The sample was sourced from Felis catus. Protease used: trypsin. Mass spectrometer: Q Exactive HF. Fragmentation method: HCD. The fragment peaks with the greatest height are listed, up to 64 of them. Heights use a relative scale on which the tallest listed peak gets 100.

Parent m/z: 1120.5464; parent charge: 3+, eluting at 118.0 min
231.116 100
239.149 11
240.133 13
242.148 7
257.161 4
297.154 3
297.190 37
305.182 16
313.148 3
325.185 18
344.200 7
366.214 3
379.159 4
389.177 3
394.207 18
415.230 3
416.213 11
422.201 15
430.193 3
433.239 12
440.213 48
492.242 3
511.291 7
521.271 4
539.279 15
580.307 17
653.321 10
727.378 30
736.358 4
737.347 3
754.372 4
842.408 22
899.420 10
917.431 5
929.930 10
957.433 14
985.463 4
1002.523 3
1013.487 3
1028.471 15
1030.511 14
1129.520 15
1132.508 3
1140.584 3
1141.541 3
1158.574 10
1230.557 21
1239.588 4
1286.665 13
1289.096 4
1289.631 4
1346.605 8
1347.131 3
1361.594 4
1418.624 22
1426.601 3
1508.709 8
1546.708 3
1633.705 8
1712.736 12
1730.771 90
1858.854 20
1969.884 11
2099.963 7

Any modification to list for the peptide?
None to report.

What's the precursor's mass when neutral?
It is 3358.617 Da, since (m/z − 1.00728) × 3 gives that value.

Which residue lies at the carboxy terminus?
Lysine, written K.

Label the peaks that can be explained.
ion	m/z
b2	231.116
y16	1730.771
PGGID internal	440.213
y6	727.378
y7	842.408
y13	1418.624
y11	1230.557
y17	1858.854
IPGG internal	325.185
y5	580.307
y3	305.182
y9	1028.471
PGGIDV internal	539.279
y10	1129.520
y8	957.433
y4	433.239
y16-H2O	1712.736
y18-NH3	1969.884
y4-NH3	416.213
y17²⁺	929.930
y28²⁺	1508.709
y15	1633.705
y24²⁺	1346.605
b3	344.200
LQ internal	242.148
y22²⁺	1239.588
NTY internal	379.159
y18-NH3²⁺	985.463
y23²⁺	1289.096
y12	1361.594
QK internal	257.161
y4-H2O	415.230
PSQ internal	313.148
NTYL internal	492.242
y14	1546.708
DVNT internal	430.193

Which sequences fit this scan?
MVIPGGIDVNTYLQKPSQGMTTADDFFQGTK - confident, 99%

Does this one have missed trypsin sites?
No site was missed.

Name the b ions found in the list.
b2 and b3.